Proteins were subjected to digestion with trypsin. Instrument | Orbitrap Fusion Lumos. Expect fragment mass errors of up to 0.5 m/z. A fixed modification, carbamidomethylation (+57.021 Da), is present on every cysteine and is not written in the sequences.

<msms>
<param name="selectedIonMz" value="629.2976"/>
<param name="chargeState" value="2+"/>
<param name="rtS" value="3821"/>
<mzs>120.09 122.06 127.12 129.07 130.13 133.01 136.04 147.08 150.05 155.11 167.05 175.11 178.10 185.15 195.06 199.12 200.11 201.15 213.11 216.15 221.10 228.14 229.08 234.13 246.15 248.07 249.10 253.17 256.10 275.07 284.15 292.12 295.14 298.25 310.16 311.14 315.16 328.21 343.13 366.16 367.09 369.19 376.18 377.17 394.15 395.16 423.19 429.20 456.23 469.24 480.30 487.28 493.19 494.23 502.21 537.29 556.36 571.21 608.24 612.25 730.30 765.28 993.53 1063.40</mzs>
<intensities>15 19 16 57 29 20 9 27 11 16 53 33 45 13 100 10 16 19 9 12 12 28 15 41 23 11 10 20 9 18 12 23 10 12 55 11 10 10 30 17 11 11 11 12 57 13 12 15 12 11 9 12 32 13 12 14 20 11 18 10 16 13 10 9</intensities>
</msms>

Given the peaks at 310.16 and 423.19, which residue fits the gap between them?
Taking the difference yields 113.03, in agreement with leucine or isoleucine (L/I), residue mass 113.08.

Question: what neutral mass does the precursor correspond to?
Applying (m/z − 1.00728) × 2 yields 1256.581 Da.

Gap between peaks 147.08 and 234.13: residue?
A residue mass of 87.03, that of serine (S), matches the observed gap of 87.05.

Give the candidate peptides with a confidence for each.
GHDLNLDVCSK (0.99)

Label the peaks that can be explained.
b2 = 195.06, y1-H2O = 129.07, y3 = 394.15, b3 = 310.16, a2 = 167.05, y2 = 234.13, y4 = 493.19, y1 = 147.08, b3-H2O = 292.12, y5 = 608.24, b5 = 537.29, b7 = 765.28, y4 isotope = 494.23, b4 = 423.19, y2-H2O = 216.15, y3-NH3 = 377.17, y3-H2O = 376.18, y9 = 1063.40

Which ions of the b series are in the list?
b2, b3, b4, b5 and b7.